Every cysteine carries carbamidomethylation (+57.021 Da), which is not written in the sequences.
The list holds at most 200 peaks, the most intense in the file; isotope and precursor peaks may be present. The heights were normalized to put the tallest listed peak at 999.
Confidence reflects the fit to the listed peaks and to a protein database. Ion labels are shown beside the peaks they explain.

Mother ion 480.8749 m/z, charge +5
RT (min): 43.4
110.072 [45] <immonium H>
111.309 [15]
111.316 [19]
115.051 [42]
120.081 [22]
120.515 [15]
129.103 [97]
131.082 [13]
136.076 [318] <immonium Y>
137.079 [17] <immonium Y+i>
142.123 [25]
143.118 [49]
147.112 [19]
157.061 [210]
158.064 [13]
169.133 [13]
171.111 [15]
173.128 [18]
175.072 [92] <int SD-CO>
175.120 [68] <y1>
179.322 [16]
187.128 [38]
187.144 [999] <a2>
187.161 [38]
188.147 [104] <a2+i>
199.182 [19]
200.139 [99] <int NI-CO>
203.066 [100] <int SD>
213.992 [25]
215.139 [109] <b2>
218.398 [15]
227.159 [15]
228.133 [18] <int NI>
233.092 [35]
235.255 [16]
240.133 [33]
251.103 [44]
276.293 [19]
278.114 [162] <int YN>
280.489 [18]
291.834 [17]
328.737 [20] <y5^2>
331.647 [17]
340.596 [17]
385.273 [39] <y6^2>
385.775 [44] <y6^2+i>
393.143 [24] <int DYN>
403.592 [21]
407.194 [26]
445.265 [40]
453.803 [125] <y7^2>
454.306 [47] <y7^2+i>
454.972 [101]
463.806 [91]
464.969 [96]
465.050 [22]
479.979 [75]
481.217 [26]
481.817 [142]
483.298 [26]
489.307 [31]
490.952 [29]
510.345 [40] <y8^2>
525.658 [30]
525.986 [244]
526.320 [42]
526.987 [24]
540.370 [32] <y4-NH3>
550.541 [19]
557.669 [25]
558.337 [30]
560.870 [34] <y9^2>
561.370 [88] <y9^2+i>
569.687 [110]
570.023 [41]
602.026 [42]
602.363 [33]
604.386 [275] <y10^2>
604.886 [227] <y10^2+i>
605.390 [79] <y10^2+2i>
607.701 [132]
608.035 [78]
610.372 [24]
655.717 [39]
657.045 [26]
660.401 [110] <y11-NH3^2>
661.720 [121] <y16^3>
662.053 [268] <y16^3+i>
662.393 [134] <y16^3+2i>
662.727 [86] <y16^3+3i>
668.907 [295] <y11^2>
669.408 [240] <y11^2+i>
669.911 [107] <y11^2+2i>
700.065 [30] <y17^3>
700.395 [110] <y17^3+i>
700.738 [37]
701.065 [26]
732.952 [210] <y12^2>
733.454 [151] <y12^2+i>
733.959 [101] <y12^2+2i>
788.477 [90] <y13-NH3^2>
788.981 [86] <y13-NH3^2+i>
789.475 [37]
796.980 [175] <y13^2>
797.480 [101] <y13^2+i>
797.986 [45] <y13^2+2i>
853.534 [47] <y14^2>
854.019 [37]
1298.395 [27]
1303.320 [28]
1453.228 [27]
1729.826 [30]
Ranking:
* TLSDYNIQKESTLHLVLRLR with an M+1 precursor (highly likely)
Modified residues: none | Theoretical neutral mass: 2398.3332 Da | Intensity explained: 66% | Cleavages seen: 14 of 19 | Stretches of unproven order: T1-L2, Y5-N6, V16-L19

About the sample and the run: Sample source (organism): Homo sapiens. The peptides result from digestion with trypsin. Fragmentation by HCD.